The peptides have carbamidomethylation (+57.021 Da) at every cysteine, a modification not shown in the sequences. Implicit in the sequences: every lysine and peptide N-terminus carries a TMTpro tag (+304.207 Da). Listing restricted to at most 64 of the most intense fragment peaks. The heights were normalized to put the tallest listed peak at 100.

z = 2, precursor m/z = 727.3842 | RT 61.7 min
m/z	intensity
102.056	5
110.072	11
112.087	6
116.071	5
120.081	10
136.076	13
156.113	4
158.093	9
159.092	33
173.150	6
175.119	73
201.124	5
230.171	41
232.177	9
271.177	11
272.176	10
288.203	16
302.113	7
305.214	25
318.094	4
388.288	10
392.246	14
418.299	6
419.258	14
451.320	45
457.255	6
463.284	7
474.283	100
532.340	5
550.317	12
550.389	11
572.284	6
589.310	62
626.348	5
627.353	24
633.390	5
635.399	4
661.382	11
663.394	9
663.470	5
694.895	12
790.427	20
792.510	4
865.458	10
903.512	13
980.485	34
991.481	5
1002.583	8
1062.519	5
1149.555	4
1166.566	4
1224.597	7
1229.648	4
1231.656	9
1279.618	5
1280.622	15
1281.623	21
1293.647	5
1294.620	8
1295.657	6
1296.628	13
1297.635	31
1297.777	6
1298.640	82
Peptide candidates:
- SASLSDDWIR (very high, 99%)
Calculated monoisotopic mass: 1452.7533 Da; Share of listed intensity explained: 47%; Neutral mass: 1452.754 Da; Order taken from the database: S5-D6
Fragment assignments:
| m/z | ion |
|---|---|
| 175.12 | y1 |
| 288.20 | y2 |
| 474.28 | y3 |
| 589.31 | y4 |
| 991.48 | y8 |
| 1062.52 | y9 |
| 392.25 | b1 |
| 463.28 | b2 |
| 550.32 | b3 |
| 663.39 | b4 |
| 865.46 | b6 |
| 980.49 | b7 |
| 1166.57 | b8 |
| 158.09 | y1-NH3 |
| 271.18 | y2-NH3 |
| 457.26 | y3-NH3 |
| 572.28 | y4-NH3 |
| 201.12 | int SL |
| 302.11 | int DW |
| 318.09 | int SDD |
| 112.09 | imm R-NH3 |
| 159.09 | imm W |
| 305.21 | whole tag |

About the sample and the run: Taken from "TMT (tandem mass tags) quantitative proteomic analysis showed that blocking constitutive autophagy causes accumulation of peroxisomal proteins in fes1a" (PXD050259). The sample analysed here came from Arabidopsis thaliana. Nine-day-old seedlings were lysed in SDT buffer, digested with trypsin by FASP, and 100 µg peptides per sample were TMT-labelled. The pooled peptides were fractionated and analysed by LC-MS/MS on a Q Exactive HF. Conditions of this sample: material: seedlings; medium: MS solid medium. The peptides result from digestion with trypsin. Acquisition details: instrument Q Exactive HF, fragmentation HCD.